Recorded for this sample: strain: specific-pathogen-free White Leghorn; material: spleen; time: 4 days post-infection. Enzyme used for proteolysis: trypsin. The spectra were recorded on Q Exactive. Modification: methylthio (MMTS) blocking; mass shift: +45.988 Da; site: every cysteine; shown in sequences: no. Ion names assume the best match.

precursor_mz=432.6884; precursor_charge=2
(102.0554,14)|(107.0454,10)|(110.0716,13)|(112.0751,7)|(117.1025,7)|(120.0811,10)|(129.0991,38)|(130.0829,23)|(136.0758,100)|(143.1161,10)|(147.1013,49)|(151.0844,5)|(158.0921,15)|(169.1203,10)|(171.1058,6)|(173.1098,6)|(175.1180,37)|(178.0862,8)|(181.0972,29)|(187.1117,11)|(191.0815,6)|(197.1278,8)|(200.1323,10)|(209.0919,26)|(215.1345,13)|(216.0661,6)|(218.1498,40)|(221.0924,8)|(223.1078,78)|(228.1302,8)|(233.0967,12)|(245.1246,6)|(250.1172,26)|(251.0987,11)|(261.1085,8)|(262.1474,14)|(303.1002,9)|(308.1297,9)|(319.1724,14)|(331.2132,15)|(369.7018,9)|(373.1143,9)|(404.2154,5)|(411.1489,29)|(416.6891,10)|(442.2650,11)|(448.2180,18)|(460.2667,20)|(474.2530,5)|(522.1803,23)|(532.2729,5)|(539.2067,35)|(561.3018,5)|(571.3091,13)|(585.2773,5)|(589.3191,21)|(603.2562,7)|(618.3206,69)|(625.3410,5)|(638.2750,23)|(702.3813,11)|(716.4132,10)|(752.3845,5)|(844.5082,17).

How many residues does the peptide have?
A total of 7 residues.

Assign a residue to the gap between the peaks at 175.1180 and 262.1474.
Taking the difference yields 87.0294, in agreement with serine (S), residue mass 87.0320.

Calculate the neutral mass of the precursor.
Result 863.362 Da; calc: (m/z − 1.00728) × 2.

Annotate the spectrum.
175.1180: y(1); 539.2067: y(4); 411.1489: y(3); 209.0919: b(2)-H2O; 522.1803: y(4)-NH3; 638.2750: y(5); 158.0921: y(1)-NH3; 102.0554: a(1); 262.1474: y(2); 245.1246: y(2)-NH3

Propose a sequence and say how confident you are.
EPVQCSR, probability 0.99

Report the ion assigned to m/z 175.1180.
m/z: 175.1180 | Ion: y(1) | Description: the last residue (R), charge 1+

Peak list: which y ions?
y1, y2, y3, y4 and y5.

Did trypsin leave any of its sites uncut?
Missed sites: 0.